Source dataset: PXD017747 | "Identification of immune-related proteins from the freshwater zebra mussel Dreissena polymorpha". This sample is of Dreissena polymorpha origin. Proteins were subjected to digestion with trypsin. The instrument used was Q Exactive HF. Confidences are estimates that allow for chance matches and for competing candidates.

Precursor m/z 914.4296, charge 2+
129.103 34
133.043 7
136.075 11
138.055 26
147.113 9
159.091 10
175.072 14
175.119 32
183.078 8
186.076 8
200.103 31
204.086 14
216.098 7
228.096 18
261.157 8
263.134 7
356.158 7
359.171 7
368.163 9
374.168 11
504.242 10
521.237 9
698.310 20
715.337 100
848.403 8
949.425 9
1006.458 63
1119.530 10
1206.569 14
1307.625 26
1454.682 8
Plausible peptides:
  SSAQFTSIGSFPNNENK - 0.99
PTMs: none
Monoisotopic mass: 1826.8435 Da
Explained intensity: 70%
Bonds covered: 9 of 16
Organism: Dreissena polymorpha
Residues the ladder does not order: A3-Q4, S7-I8, G9-F11, P12-N13, N14-E15
Identified fragments:
mz,ion
715.337,y_6+
1006.458,y_9+
129.103,y_1-H2O+
200.103,internal AQ
1307.625,y_12+
698.310,y_6-NH3+
228.096,b_3-H2O+
175.072,b_2+
1206.569,y_11+
374.168,b_4+
504.242,y_4+
521.237,b_5+
147.113,y_1+
261.157,y_2+
1454.682,y_13+
359.171,internal FPN
356.158,b_4-H2O+